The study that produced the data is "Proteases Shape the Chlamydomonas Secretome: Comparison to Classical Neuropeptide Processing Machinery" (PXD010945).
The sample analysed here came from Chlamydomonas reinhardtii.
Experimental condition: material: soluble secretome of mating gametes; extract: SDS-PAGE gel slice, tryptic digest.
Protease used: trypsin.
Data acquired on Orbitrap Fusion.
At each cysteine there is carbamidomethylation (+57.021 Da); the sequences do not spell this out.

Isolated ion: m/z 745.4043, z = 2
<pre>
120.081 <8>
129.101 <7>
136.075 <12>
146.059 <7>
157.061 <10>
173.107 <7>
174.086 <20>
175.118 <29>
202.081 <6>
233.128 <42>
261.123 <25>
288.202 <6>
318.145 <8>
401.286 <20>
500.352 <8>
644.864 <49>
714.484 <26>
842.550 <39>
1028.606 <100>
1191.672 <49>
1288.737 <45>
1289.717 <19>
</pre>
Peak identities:
175.118: y1 +R
288.202: y2 +L
401.286: y3 +L
500.352: y4 +V
714.484: y6 +TL
842.550: y7 +Q
1028.606: y9 +GE
1191.672: y10 +Y
644.864: y11++ +P
202.081: b2 +NS
174.086: a2
233.128: int. PY-CO
261.123: int. PY
318.145: int. PYG
136.075: immonium Y
Likeliest peptide: NSPYGEQTLVLLR
Confidence in the match: 0.99
Next best: none in contention
Mods: none | Elemental formula: C66H108N18O21 | Calculated mass: 1488.7936 Da | Explained intensity: 81% | Organism: Chlamydomonas reinhardtii | Precursor neutral mass: 1488.794 Da | Stretches of unproven order: N1-S2, G5-E6, T8-L9